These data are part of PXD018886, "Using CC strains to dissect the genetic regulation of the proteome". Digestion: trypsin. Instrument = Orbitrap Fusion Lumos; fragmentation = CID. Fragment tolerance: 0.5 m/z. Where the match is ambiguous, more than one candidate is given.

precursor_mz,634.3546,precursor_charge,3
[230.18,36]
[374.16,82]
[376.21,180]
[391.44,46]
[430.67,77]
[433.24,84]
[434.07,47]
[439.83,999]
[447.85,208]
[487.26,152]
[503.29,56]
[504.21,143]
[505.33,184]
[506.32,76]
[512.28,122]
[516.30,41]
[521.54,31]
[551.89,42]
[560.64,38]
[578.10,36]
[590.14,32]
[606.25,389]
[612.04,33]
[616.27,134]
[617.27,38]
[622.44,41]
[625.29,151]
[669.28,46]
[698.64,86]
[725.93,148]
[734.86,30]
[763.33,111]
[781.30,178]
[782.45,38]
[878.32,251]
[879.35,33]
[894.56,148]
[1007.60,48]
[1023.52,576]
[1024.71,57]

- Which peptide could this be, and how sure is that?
  - (tmt)-LYQFIEPFEEK(tmt) (99%)

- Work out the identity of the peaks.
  {"y1": 376.21, "y5-H2O^2": 430.67, "y5^2": 439.83, "b5^2": 447.85, "y2-H2O": 487.26, "b6-H2O^2": 503.29, "y6^2": 504.21, "y2": 505.33, "b6^2": 512.28, "a3": 606.25, "b3-H2O or y3-H2O": 616.27, "b8-H2O^2 or y8-H2O^2": 625.29, "y9^2 or b9^2": 698.64, "y4 or b4": 781.30, "y5": 878.32, "y5 isotope": 879.35, "b5": 894.56, "y6": 1007.60, "b6": 1023.52, "b6 isotope": 1024.71}

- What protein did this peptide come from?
  CCR4-NOT transcription complex subunit 10 (Cnot10, Q8BH15), residues 136 to 146.

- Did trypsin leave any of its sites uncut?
  The peptide contains none.

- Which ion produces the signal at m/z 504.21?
  That's y6^2 at m/z 504.21, in other words the last 6 residues (EPFEEK), charge 2+.